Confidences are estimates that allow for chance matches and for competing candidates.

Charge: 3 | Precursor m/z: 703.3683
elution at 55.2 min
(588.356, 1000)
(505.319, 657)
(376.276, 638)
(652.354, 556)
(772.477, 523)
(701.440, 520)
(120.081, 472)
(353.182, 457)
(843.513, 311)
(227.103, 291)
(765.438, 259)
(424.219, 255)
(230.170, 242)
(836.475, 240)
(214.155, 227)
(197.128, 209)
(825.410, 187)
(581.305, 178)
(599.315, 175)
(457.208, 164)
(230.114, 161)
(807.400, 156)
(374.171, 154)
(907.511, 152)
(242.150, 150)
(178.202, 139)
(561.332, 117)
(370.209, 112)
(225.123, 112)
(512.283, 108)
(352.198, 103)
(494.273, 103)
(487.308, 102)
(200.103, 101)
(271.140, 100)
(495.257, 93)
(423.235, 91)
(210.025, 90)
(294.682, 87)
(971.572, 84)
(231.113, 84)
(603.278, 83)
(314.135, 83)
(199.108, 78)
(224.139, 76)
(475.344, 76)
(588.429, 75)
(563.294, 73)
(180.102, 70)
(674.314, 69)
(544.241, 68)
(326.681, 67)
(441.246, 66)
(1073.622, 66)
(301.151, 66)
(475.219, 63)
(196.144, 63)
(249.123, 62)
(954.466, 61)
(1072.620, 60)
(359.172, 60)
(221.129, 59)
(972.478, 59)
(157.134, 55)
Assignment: QLQAASPEFTQAAIM[Oxidation]EK[TMT6plex], 0.99
Mods: oxidation on M15 and a TMT 6/10/11-plex tag on K17; Elemental formula: C89[13C]4H151N22[15N]O30S; Theoretical neutral mass: 2107.0822 Da; Precursor error: +0.4 ppm; Share of listed intensity explained: 89%
Assigned peaks:
376.276  y1
505.319  y2
652.354  y3
326.681  y3++
765.438  y4
836.475  y5
907.511  y6
242.150  b2
370.209  b3
441.246  b4
512.283  b5
599.315  b6
825.410  b8
972.478  b9
487.308  y2-H2O
588.356  y3-CH4SO
294.682  y3-CH4SO++
701.440  y4-CH4SO
772.477  y5-CH4SO
843.513  y6-CH4SO
971.572  y7-CH4SO
1072.620  y8-CH4SO
224.139  b2-H2O
225.123  b2-NH3
352.198  b3-H2O
353.182  b3-NH3
423.235  b4-H2O
424.219  b4-NH3
494.273  b5-H2O
495.257  b5-NH3
581.305  b6-H2O
807.400  b8-H2O
954.466  b9-H2O
214.155  a2
199.108  int. PE-CO
200.103  int. QA
221.129  int. FT-CO
227.103  int. PE
230.114  int. TQ
231.113  int. FT-H2O
249.123  int. FT
271.140  int. QAA
301.151  int. TQA
314.135  int. SPE
374.171  int. PEF
475.219  int. PEFT
603.278  int. PEFTQ
674.314  int. PEFTQA
120.081  imm F
230.170  intact tag
1073.622  y8-CH4SO iso1

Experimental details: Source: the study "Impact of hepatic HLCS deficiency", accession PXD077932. The biological material was derived from Mus musculus. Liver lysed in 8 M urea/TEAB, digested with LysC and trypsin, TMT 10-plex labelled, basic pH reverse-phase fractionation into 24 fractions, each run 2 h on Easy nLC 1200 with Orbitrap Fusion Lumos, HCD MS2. Sample details: run type: fraction series; material: liver; genotype: Hlcs floxed; time: 24 h fasted; tmt mix: eGFP-injected control and iCre-injected Hlcs liver knockout; fraction: 21. The peptides come from proteins digested with trypsin. The spectra come from Orbitrap Fusion Lumos, and fragmentation was by HCD.